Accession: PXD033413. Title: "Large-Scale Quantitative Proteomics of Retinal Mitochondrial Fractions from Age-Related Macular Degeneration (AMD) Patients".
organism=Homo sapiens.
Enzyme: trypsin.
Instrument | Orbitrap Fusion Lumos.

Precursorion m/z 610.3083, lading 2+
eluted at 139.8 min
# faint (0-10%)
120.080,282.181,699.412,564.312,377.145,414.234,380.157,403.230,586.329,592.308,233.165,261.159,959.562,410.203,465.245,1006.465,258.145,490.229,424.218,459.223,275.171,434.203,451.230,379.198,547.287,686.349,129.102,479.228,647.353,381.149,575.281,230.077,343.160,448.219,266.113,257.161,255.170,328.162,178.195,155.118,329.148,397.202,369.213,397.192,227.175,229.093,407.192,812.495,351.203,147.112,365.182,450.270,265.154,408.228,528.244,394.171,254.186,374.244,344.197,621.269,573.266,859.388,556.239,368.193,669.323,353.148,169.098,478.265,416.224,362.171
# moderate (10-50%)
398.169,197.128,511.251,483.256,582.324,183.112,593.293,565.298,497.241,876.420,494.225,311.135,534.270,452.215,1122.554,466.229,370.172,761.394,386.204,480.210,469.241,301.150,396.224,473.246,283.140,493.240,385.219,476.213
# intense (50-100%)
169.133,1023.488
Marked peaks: 169.133 (a2+); 1023.488 (y8+); 197.128 (b2+); 876.420 (y7+); 534.270 (y4+); 1122.554 (y9+); 761.394 (y6+); 386.204 (y3-NH3+); 385.219 (y3-H2O+); 476.213 (int VFDN); 120.080 (immonium F); 377.145 (int FDN); 403.230 (y3+); 1006.465 (y8-NH3+); 258.145 (y2-NH3+); 490.229 (int FDNL); 459.223 (b4+); 275.171 (y2+); 686.349 (b6+); 129.102 (y1-H2O+); 647.353 (y5+); 343.160 (int DNL); 257.161 (y2-H2O+); 147.112 (y1+); 344.197 (b3+); 573.266 (b5+); 859.388 (y7-NH3+); 556.239 (b5-NH3+); 669.323 (b6-NH3+); 362.171 (int VFD)
First choice: PVFDNLMQQK
Conf.: secure, 99%
Mods: none
Formula: C54H86N14O16S
Precursor mass error: -3.8 ppm
Intensity explained: 38%
Cleavages seen: 9 of 9
Organism: Homo sapiens
Measured neutral mass: 1218.602 Da